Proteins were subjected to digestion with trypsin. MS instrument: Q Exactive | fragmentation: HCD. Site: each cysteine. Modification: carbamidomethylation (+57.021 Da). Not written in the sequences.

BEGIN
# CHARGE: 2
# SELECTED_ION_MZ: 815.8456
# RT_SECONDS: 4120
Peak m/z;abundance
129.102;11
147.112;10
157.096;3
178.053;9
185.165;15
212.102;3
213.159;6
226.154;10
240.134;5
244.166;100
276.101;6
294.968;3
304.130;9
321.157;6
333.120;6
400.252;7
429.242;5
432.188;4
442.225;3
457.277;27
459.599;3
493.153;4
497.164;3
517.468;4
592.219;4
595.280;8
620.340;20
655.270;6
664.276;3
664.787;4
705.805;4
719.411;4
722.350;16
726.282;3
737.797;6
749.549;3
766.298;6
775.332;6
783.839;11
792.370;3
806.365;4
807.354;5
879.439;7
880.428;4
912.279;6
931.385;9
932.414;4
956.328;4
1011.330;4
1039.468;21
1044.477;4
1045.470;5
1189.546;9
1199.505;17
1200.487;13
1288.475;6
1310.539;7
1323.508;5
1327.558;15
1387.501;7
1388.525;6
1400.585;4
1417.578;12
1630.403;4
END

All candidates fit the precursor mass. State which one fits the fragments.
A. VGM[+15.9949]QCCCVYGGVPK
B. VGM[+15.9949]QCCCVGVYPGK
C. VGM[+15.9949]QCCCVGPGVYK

Best fit: A
Count of matched b and y ions: 20 for A, 15 for B and 15 for C.

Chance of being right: 0.99
Annotation: a2+ at 129.102 | y1+ at 147.112 | b2+ at 157.096 | y2-H2O+ at 226.154 | b3-CH4SO+ at 240.134 | y2+ at 244.166 | int. M[+15.9949]Q at 276.101 | b3+ at 304.130 | int. GM[+15.9949]Q at 333.120 | y4+ at 400.252 | b4+ at 432.188 | y5+ at 457.277 | int. GM[+15.9949]QC at 493.153 | b5+ at 592.219 | y6+ at 620.340 | y11++ at 664.276 | y7+ at 719.411 | y12++ at 737.797 | y13++ at 766.298 | precursor-CH4SO++ at 783.839 | y8+ at 879.439 | b7+ at 912.279 | y9+ at 1039.468 | y10+ at 1199.505 | b11+ at 1288.475 | y11-NH3+ at 1310.539 | y11+ at 1327.558 | b12+ at 1387.501